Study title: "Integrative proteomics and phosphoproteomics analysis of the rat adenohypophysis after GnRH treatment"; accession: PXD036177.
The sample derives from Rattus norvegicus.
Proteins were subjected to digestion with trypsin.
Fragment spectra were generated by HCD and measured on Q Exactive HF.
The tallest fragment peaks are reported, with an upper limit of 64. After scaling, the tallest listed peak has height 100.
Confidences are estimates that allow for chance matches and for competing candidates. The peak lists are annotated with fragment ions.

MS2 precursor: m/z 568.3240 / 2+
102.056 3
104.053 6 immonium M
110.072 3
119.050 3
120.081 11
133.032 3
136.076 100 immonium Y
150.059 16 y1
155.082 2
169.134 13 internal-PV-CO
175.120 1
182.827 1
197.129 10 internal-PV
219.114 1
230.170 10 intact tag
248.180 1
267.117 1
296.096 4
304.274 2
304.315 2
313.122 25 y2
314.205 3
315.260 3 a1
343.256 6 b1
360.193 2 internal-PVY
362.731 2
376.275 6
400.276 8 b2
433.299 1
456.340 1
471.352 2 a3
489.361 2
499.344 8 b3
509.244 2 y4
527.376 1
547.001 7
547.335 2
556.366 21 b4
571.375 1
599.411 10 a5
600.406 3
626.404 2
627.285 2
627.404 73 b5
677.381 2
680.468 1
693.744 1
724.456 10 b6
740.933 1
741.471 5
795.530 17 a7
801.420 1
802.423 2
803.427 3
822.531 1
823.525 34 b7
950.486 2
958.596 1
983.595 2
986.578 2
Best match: (tmt)-IGVGAPVYM - near certain
Calculated mass: 1134.6310 Da; Error: +2.1 ppm; Protein: Core histone macro-H2A.1 (Macroh2a1, Q02874); Protein positions: 41-49; Cleavage: one end was not made by the enzyme; Order not shown by the fragments: none